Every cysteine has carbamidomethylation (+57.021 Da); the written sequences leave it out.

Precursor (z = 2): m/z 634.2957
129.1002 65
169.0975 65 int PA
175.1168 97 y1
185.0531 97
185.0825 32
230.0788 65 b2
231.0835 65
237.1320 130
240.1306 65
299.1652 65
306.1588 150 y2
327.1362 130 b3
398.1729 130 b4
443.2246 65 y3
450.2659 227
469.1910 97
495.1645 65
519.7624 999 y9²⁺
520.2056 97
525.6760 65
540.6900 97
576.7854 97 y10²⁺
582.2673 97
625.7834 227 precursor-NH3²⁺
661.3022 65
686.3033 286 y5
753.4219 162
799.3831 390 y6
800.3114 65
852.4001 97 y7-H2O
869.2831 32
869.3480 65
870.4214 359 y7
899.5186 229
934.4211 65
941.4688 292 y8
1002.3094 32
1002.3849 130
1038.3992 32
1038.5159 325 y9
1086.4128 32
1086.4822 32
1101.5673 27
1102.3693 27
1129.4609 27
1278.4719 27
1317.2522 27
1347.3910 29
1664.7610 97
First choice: DNPAALQDHMR, almost certain, 99%
Modifications: none
Formula: C51H82N18O18S
Monoisotopic mass: 1266.5775 Da
Error: -0.5 ppm
Backbone bonds with an ion: 9 of 10
Measured neutral mass: 1266.577 Da
Residues the ladder does not order: Q7-D8

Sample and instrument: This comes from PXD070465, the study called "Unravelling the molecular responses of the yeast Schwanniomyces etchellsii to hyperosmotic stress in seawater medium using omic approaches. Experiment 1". The sample: organism: Schwanniomyces etchellsii; strain: CECT 11406; material: yeast cells. For digestion, trypsin was used. Data acquired on TripleTOF 6600+.